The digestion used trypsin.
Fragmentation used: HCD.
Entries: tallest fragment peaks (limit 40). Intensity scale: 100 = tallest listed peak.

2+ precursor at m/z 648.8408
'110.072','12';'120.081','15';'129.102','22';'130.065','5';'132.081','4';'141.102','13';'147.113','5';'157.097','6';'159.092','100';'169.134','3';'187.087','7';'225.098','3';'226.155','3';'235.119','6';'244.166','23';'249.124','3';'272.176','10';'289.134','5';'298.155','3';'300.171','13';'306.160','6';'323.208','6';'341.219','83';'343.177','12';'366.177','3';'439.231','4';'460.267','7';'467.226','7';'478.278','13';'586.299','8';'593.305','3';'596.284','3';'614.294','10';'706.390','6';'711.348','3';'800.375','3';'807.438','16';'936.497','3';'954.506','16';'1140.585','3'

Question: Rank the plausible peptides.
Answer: [Carbamyl]-LWFTLDHPPK
Estimated confidence: 0.99

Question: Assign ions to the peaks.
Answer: 159.092: imm(W), 341.219: y3, 244.166: y2, 129.102: a1, 807.438: y7, 954.506: y8, 120.081: imm(F), 478.278: y4, 110.072: imm(H), 343.177: b2, 467.226: internal TLDH, 460.267: y4-18, 323.208: y3-18, 235.119: internal HP, 706.390: y6, 157.097: b1, 147.113: y1, 249.124: internal FT, 226.155: y2-18, 593.305: y5, 1140.585: y9, 366.177: internal LDH, 936.497: y8-18

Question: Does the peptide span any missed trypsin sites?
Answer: Zero.